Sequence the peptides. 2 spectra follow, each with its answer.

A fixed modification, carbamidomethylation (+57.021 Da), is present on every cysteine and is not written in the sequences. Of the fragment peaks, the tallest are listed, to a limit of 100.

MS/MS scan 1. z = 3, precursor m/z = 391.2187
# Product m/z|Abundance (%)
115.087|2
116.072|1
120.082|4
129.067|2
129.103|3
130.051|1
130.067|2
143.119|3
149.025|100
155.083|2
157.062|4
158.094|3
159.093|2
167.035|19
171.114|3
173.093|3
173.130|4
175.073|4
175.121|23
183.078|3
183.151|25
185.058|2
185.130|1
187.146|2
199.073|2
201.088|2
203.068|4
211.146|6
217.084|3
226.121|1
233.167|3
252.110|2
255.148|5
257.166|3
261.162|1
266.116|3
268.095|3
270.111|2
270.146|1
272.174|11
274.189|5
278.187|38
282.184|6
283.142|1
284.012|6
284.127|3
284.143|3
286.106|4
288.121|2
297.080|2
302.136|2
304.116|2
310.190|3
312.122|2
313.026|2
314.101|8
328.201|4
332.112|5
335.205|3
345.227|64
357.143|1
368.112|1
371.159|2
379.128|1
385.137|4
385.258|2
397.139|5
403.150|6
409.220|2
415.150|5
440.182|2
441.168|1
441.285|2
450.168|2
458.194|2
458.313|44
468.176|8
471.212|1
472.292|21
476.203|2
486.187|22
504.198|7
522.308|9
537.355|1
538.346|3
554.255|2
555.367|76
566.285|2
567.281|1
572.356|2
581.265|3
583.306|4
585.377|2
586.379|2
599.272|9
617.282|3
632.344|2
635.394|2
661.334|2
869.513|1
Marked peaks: {"175.121": "y1", "274.189": "y2", "345.227": "y3", "458.313": "y4", "555.367": "y5", "278.187": "y5^2+", "385.258": "y7^2+", "203.068": "b2", "332.112": "b3", "403.150": "b4", "504.198": "b5", "617.282": "b6", "158.094": "y1-NH3", "257.166": "y2-NH3", "328.201": "y3-NH3", "441.285": "y4-NH3", "185.058": "b2-H2O", "314.101": "b3-H2O", "385.137": "b4-H2O", "486.187": "b5-H2O", "599.272": "b6-H2O", "175.073": "a2", "304.116": "a3", "476.203": "a5", "143.119": "internal AV-CO", "155.083": "internal AT-H2O", "171.114": "internal AV", "173.093": "internal AT", "183.078": "internal EA-H2O", "183.151": "internal LP-CO", "185.130": "internal IA", "199.073": "internal SE-H2O", "201.088": "internal EA", "211.146": "internal LP", "217.084": "internal SE", "270.111": "internal SEA-H2O", "282.184": "internal PIA", "284.127": "internal EAT-H2O", "288.121": "internal SEA", "302.136": "internal EAT"}
Possible identities:
* N(deam)SEATLPIAVR | secure
Species: Homo sapiens; Measured neutral mass: 1170.634 Da; Stretches of unproven order: N1-S2

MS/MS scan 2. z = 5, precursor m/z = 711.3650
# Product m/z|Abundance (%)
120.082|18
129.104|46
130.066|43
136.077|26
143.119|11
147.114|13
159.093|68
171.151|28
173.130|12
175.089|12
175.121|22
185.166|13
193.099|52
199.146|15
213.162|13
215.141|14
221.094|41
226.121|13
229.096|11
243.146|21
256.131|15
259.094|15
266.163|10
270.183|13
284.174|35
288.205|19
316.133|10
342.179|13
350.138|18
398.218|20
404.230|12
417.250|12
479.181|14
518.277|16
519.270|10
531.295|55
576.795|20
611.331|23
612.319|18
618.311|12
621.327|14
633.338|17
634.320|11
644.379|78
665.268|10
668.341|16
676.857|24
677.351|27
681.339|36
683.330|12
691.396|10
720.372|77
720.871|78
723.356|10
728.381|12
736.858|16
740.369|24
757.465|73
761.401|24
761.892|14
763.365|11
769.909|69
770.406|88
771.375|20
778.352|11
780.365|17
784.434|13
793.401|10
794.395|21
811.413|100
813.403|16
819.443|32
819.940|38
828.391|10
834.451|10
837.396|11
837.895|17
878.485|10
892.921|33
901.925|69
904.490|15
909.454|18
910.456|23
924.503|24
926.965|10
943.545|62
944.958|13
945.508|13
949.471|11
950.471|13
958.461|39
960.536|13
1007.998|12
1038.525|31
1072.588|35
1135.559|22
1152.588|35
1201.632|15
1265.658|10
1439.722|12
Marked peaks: {"147.114": "y1", "284.174": "y2", "398.218": "y3", "611.331": "y5", "740.369": "y6", "811.413": "y7", "924.503": "y8", "1038.525": "y9", "1152.588": "y10", "576.795": "y10^2+", "1265.658": "y11", "633.338": "y11^2+", "676.857": "y12^2+", "1439.722": "y13", "720.372": "y13^2+", "769.909": "y14^2+", "819.443": "y15^2+", "904.490": "y17^2+", "243.146": "b2", "618.311": "b5", "736.858": "b12^2+", "780.365": "b13^2+", "901.925": "b15^2+", "958.461": "b16^2+", "1007.998": "b17^2+", "129.104": "y1-H2O", "266.163": "y2-H2O", "723.356": "y6-NH3", "793.401": "y7-H2O", "794.395": "y7-NH3", "1135.559": "y10-NH3", "668.341": "y12-NH3^2+", "761.401": "y14-NH3^2+", "226.121": "b2-NH3", "771.375": "b13-H2O^2+", "892.921": "b15-H2O^2+", "949.471": "b16-H2O^2+", "171.151": "internal VV-CO", "185.166": "internal LV-CO", "199.146": "internal VV", "213.162": "internal LV", "229.096": "internal NN", "270.183": "internal GLV", "342.179": "internal INN", "350.138": "internal TTM(ox)", "479.181": "internal ETTM(ox)", "120.082": "immonium F", "159.093": "immonium W", "720.871": "y13^2+ 13C", "770.406": "y14^2+ 13C", "819.940": "y15^2+ 13C"}
Possible identities:
* KNPMFKFETTM(ox)TSWGLVVSSINNIAENVNHK | probable
* KNPM(ox)FKFETTMTSWGLVVSSINNIAENVNHK | outside chance
The doubt is over which residue is modified.
Species: Homo sapiens; Measured neutral mass: 3551.789 Da; Stretches of unproven order: K1-N2, P3-F5, K6-T12, N27-V28

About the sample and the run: Species: Homo sapiens. Proteins were digested with trypsin. Fragmentation mode: HCD.